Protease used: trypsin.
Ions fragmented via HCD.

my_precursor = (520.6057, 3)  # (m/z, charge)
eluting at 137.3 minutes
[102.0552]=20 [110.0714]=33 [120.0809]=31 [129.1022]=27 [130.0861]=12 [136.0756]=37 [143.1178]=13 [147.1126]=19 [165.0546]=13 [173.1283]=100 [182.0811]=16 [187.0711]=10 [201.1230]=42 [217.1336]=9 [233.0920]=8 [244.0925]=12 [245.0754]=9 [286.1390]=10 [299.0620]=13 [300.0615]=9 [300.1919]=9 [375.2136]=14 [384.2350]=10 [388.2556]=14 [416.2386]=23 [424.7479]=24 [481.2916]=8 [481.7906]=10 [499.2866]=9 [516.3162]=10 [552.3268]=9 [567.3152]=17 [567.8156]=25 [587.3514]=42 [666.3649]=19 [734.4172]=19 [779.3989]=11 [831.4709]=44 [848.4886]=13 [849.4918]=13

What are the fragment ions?
147.1126 → y1
388.2556 → y4
516.3162 → y5
587.3514 → y6
734.4172 → y7
831.4709 → y8
416.2386 → y8++
201.1230 → b2
300.1919 → b3
129.1022 → y1-H2O
130.0861 → y1-NH3
499.2866 → y5-NH3
173.1283 → a2
187.0711 → internal-AD
244.0925 → internal-EN
245.0754 → internal-DE
286.1390 → internal-VAD
102.0552 → E immonium
120.0809 → F immonium

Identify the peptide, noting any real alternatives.
SLVADENPFAQGALK
ID confidence: 99%